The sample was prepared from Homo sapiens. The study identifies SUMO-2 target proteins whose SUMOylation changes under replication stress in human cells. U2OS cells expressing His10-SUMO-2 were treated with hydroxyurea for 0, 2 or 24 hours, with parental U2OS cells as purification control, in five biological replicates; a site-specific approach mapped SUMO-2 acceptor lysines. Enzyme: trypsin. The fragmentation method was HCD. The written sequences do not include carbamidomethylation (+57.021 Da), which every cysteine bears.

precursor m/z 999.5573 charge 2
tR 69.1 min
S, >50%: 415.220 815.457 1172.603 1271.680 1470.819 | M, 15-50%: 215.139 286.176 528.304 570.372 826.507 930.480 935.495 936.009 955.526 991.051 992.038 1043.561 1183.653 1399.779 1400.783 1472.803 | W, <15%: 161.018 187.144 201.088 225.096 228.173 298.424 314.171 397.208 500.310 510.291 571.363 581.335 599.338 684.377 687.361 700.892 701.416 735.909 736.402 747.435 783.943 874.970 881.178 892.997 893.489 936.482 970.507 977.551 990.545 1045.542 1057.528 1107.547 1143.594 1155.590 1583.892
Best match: TLAEIAKVELDNMPLRGK
Conf.: 99%
Lower-ranked matches: none
Modifications: none
Calculated mass: 1997.0979 Da
Cleavages seen: 12 of 17
Protein match: Non-POU domain-containing octamer-binding protein (NONO, Q15233)
Location: 120-137
Species: Homo sapiens
Precursor neutral mass: 1997.100 Da
Explained peaks:
187.144 → a2
201.088 → internal-AE
215.139 → b2
228.173 → internal-KV
286.176 → b3
314.171 → internal-LAE
397.208 → b4-H2O
415.220 → b4
500.310 → a5
510.291 → b5-H2O
528.304 → b5
570.372 → y5
581.335 → b6-H2O
599.338 → b6
684.377 → y6-NH3
701.416 → y6
735.909 → y13++
783.943 → y14-NH3++
815.457 → y7
826.507 → b8
930.480 → y8
990.545 → parent-H2O++
991.051 → parent-NH3++
1043.561 → y9
1155.590 → y10-NH3
1172.603 → y10
1183.653 → b11
1271.680 → y11
1399.779 → y12
1400.783 → y12 iso1
1470.819 → y13
1583.892 → y14